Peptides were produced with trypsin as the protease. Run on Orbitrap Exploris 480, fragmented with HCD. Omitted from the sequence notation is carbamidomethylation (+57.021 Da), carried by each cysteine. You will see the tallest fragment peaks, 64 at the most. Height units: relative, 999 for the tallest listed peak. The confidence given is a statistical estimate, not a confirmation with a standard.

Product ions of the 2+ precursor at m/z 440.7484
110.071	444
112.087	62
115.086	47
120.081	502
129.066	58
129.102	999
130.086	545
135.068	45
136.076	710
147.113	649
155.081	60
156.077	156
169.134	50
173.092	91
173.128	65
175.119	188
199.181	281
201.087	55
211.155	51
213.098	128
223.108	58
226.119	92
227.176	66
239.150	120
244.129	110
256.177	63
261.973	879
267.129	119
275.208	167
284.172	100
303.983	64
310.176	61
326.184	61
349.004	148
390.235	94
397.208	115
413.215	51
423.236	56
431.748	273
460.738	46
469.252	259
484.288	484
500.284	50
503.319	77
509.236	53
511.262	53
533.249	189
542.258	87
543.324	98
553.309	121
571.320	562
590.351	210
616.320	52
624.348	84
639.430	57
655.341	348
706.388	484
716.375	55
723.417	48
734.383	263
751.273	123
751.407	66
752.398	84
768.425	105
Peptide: VRLDSYK - fairly high, 85%
Modified residues: none
Calculated mass: 879.4814 Da
Precursor mass error: +0.9 ppm
Bonds covered: 4 of 6
Precursor neutral mass: 879.482 Da
Peak annotations: {"112.087": "imm(R-NH3)", "129.102": "y1-H2O", "130.086": "y1-NH3", "136.076": "imm(Y)", "147.113": "y1", "239.150": "b2-NH3", "256.177": "b2", "310.176": "y2", "397.208": "y3", "484.288": "b4", "543.324": "a5", "553.309": "b5-H2O", "571.320": "b5", "706.388": "a6", "716.375": "b6-H2O", "734.383": "b6"}